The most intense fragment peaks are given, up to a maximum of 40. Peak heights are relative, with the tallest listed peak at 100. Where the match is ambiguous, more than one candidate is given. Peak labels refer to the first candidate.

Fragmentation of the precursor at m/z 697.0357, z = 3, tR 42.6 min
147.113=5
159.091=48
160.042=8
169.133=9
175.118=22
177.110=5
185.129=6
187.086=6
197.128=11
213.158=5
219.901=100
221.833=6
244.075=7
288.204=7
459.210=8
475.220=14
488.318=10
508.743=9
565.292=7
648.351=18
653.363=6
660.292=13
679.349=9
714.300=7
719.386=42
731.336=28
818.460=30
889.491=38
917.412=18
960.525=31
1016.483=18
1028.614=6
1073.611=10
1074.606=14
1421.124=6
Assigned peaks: imm W 159.091, y6 719.386, y8 889.491, y9 960.525, y7 818.460, b7 731.336, y1 175.118, b9 1016.483, y5 648.351, b8 917.412, b4 475.220, b6 660.292, b2 197.128, y10 1073.611, y4 488.318, a2 169.133, b7-NH3 714.300, y2 288.204, LA internal 185.129, VL internal 213.158
Interpretation: PVYDGQAWVLAAVAC(cam)TVLR
P(correct): 99%
Elemental formula: C95H149N25O26S | Theoretical neutral mass: 2088.0826 Da | Intensity explained: 66% | Bond coverage: 14 of 18 | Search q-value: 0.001 | Measured neutral mass: 2088.085 Da

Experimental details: The enzyme used for digestion was trypsin. Mass spectrometer Q Exactive HF, fragmentation HCD.